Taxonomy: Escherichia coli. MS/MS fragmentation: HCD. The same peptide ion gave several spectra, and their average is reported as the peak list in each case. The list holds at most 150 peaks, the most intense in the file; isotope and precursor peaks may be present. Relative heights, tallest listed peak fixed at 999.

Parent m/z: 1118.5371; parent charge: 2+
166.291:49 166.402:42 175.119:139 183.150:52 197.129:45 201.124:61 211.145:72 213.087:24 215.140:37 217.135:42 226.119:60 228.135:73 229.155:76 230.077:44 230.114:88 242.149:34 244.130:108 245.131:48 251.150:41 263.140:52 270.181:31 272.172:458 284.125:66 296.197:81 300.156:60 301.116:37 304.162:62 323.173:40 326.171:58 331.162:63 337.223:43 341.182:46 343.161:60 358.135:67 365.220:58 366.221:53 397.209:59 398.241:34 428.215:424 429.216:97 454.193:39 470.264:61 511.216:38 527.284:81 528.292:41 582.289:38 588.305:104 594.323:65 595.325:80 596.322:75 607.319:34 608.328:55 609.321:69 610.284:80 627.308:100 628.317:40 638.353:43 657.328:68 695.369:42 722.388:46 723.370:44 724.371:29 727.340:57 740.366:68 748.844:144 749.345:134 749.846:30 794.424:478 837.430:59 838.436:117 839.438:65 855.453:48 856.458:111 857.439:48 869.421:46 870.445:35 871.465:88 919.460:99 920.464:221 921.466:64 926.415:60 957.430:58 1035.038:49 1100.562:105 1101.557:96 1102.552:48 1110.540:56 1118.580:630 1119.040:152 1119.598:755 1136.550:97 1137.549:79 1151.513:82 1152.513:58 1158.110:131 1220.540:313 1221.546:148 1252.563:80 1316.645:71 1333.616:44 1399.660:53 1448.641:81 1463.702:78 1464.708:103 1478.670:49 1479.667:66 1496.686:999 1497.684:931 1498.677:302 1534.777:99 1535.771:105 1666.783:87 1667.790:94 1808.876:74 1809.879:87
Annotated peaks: 175.119 y(1) | 242.149 internal AGI | 270.181 b(3) | 301.116 internal NDA | 304.162 y(2) | 343.161 internal IND | 358.135 internal NDAG | 610.284 b(7)-NH3 | 627.308 b(7) | 628.317 b(7) iso1 | 722.388 b(8)-H2O | 723.370 b(8)-NH3 | 724.371 b(8)-NH3 iso1 | 727.340 y(5) | 748.844 y(12)^2+ | 749.345 y(12)^2+ iso1 | 749.846 y(12)^2+ iso2 | 869.421 y(15)^2+ | 957.430 y(7) | 1151.513 y(9) | 1152.513 y(9) iso1 | 1252.563 y(10) | 1478.670 y(12)-H2O | 1479.667 y(12)-NH3 | 1496.686 y(12) | 1497.684 y(12) iso1 | 1498.677 y(12) iso2 | 1666.783 y(14) | 1667.790 y(14) iso1
Call: GVINDAGIPFTGHTEFFEER (0.99)
Mods: none; Elemental formula: C101H146N26O32; Share of listed intensity explained: 32%; Bond coverage: 11 of 19; Order taken from the database: G1-I3, N4-D5, P9-F10, G12-H13, T14-E15, F16-E18